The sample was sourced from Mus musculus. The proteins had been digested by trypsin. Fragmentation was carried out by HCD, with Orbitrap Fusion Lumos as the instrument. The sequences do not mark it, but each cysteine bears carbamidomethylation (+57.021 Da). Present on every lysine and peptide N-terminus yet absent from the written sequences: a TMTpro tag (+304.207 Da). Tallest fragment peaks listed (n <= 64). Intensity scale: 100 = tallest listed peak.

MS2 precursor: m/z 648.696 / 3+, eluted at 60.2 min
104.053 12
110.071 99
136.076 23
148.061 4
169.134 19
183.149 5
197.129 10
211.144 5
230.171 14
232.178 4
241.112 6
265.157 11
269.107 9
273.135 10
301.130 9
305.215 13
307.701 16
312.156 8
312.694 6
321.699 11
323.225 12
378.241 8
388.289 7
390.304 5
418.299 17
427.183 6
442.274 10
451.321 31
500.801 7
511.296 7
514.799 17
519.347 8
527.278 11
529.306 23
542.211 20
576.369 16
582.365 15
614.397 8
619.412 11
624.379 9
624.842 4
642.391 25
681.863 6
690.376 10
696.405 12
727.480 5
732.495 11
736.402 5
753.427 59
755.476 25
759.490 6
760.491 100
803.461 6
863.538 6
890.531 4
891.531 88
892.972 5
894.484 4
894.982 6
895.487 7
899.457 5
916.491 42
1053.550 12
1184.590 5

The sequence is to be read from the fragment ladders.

A precursor at m/z 648.696 with charge 3+ means a neutral mass of 1943.066 Da.

Take water plus a proton (19.018) as the start and read the y series from the C-terminus:
y1 451.321: +432.303 = K(+304.21)
y2 582.365: +131.044 = M
y3 696.405: +114.040 = N
y4 753.427: +57.022 = G
y5 916.491: +163.064 = Y
y6 1053.550: +137.059 = H
y7 1184.590: +131.040 = M
From: last y ion; to: whole peptide (MH+); difference: 759.48 = a gap that this step does not resolve

b series, read from the N-terminus, beginning at a proton (1.007):
b1 418.299: +417.292 = L/I with the terminal +304.21
b2 519.347: +101.048 = T
b3 576.369: +57.022 = G
b5 760.491: +184.122 = a gap that could be A + L/I
b6 891.531: +131.040 = M

Result: LTG(184.122 Da)MHYGNMK, incomplete where a mass is shown. L = Leu or Ile.

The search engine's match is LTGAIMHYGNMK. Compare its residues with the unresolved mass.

AI accounts for the 184.122 gap (calc. 184.121).
Its calculated mass is 1943.062 Da, and the precursor gives 1943.066.

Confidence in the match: 99%
Peak annotations:
ion	m/z
y1	451.321
y2	582.365
y3	696.405
y4	753.427
y5	916.491
y6	1053.550
y6++	527.278
y7	1184.590
b1	418.299
b2	519.347
b3	576.369
b5	760.491
b6	891.531
b7++	514.799
b9++	624.842
b10++	681.863
y4-NH3	736.402
y5-NH3	899.457
a1	390.304
a5	732.495
a6	863.538
internal MH-CO	241.112
internal MH	269.107
internal HY-CO	273.135
internal HY	301.130
imm. M	104.053
imm. H	110.071
imm. Y	136.076
cleaved tag	305.215